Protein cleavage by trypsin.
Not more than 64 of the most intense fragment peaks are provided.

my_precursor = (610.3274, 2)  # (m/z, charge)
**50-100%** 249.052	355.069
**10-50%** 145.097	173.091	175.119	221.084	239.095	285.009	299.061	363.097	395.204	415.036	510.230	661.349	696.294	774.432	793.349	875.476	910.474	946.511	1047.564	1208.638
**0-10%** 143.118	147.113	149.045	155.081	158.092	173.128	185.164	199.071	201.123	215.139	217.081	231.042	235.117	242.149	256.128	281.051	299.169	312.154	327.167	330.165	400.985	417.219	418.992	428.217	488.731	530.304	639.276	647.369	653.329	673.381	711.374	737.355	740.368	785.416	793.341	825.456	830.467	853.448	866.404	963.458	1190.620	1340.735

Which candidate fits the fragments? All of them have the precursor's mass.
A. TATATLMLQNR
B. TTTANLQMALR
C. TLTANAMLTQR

A
The counts of b and y ions that match are 9 for A, 1 for B and 3 for C.

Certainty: 99%
Marked peaks: 175.119 -> y1, 417.219 -> y3, 530.304 -> y4, 661.349 -> y5, 774.432 -> y6, 875.476 -> y7, 946.511 -> y8, 1047.564 -> y9, 173.091 -> b2, 158.092 -> y1-NH3, 155.081 -> b2-H2O, 256.128 -> b3-H2O, 327.167 -> b4-H2O, 428.217 -> b5-H2O, 785.416 -> b8-H2O, 145.097 -> a2